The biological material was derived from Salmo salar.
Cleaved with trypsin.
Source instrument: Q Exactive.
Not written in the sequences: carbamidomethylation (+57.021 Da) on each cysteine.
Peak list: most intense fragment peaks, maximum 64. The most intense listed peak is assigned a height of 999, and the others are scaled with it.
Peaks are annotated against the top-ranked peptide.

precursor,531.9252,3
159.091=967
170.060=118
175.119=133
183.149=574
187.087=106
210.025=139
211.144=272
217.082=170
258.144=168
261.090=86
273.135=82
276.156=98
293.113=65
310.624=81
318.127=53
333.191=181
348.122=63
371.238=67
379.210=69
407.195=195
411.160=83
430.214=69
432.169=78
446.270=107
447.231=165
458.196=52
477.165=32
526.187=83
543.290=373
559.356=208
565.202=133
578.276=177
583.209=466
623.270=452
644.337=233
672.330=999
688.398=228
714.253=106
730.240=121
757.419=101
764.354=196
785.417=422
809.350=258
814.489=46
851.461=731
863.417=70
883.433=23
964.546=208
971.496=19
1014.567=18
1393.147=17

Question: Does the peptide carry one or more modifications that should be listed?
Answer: Negative.

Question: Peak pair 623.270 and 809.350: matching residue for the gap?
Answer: The difference is 186.080, which corresponds to tryptophan (W), residue mass 186.079.

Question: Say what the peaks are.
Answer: 276.156 y2+ +EK; 407.195 y3+ +M; 623.270 y5+ +SE; 809.350 y6+ +W; 371.238 b3+ +TLR; 543.290 b5+ +GD; 672.330 b6+ +E; 785.417 b7+ +L; 971.496 b8+ +W; 258.144 y2-H2O+; 644.337 a6+; 757.419 a7+; 217.082 internal SE; 261.090 internal EM; 348.122 internal SEM; 458.196 internal RGDE; 477.165 internal SEME; 159.091 immonium W

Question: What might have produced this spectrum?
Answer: TLRGDELWSEMEK - secure, 99%

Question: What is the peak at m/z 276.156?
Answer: m/z 276.156 is assigned as y2+, that is, the last 2 residues (EK), charge 1+.

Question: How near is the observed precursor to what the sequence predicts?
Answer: theoretical_mz=531.9241; error=+2.1 ppm.

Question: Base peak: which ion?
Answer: m/z 672.330 represents b6+, namely the first 6 residues (TLRGDE), charge 1+.